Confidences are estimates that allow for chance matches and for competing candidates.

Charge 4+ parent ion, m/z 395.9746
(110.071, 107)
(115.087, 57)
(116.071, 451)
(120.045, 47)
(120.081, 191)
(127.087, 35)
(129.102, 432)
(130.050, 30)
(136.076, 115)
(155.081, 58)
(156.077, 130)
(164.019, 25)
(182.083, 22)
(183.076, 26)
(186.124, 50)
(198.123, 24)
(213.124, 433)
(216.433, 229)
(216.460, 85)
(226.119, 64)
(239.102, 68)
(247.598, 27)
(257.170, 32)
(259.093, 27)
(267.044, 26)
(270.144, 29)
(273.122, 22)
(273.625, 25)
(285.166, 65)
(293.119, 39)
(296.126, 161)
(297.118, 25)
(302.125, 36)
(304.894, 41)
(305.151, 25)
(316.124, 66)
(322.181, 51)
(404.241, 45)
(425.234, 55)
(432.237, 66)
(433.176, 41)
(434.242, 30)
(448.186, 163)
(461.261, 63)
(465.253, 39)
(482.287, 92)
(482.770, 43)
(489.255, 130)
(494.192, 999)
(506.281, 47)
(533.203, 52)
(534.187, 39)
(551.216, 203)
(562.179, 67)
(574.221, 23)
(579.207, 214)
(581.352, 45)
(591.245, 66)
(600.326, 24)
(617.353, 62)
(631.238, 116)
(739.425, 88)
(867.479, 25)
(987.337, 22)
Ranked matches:
* RGAFGKPQGTVARVH 99%
PTMs: none; Molecular formula: C69H113N25O18; Mass error: -0.2 ppm; Protein match: Large ribosomal subunit protein uL16 (HERILL_LOCUS14218, A0A7R8Z1D9); Protein positions: 116-130; Order not fixed by the main ion series: R1-A3, G9-T10, A12-V14
Annotated peaks:
(110.071, 107) "imm H"
(115.087, 57) "unknown"
(116.071, 451) "unknown"
(120.045, 47) "unknown"
(120.081, 191) "imm F"
(127.087, 35) "unknown"
(129.102, 432) "unknown"
(130.050, 30) "unknown"
(136.076, 115) "unknown"
(155.081, 58) "unknown"
(156.077, 130) "y_1"
(164.019, 25) "unknown"
(182.083, 22) "unknown"
(183.076, 26) "unknown"
(186.124, 50) "unknown"
(198.123, 24) "unknown"
(213.124, 433) "unknown"
(216.433, 229) "unknown"
(216.460, 85) "unknown"
(226.119, 64) "unknown"
(239.102, 68) "unknown"
(247.598, 27) "unknown"
(257.170, 32) "a_3"
(259.093, 27) "unknown"
(267.044, 26) "unknown"
(270.144, 29) "unknown"
(273.122, 22) "unknown"
(273.625, 25) "unknown"
(285.166, 65) "b_3"
(293.119, 39) "unknown"
(296.126, 161) "unknown"
(297.118, 25) "unknown"
(302.125, 36) "unknown"
(304.894, 41) "unknown"
(305.151, 25) "unknown"
(316.124, 66) "unknown"
(322.181, 51) "y_9(3+)"
(404.241, 45) "a_4"
(425.234, 55) "y_8-H2O(2+)"
(432.237, 66) "b_4"
(433.176, 41) "unknown"
(434.242, 30) "y_8(2+)"
(448.186, 163) "unknown"
(461.261, 63) "a_5"
(465.253, 39) "y_4-NH3"
(482.287, 92) "y_4"
(482.770, 43) "y_9(2+)"
(489.255, 130) "b_5"
(494.192, 999) "unknown"
(506.281, 47) "unknown"
(533.203, 52) "unknown"
(534.187, 39) "unknown"
(551.216, 203) "unknown"
(562.179, 67) "unknown"
(574.221, 23) "unknown"
(579.207, 214) "unknown"
(581.352, 45) "y_5"
(591.245, 66) "unknown"
(600.326, 24) "b_6-NH3"
(617.353, 62) "b_6"
(631.238, 116) "unknown"
(739.425, 88) "y_7"
(867.479, 25) "y_8"
(987.337, 22) "unknown"

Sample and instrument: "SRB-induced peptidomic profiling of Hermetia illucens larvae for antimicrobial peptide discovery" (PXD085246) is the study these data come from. This one is from Hermetia illucens. The study looks for antimicrobial peptides that black soldier fly larvae make when challenged with the sulfate-reducing bacterium Desulfovibrio vulgaris. Fifth-instar larvae injected with D. vulgaris were compared with untreated control larvae by peptidomics, and upregulated peptides were screened as antimicrobial candidates. Conditions of this sample: material: whole larvae; time: fifth-instar larvae, 24 h after challenge; treatment: untreated control; extract: 8 M urea lysate, ultrafiltration filtrate (peptides). The peptides were measured without protease digestion. Setup: Q Exactive HF-X, HCD.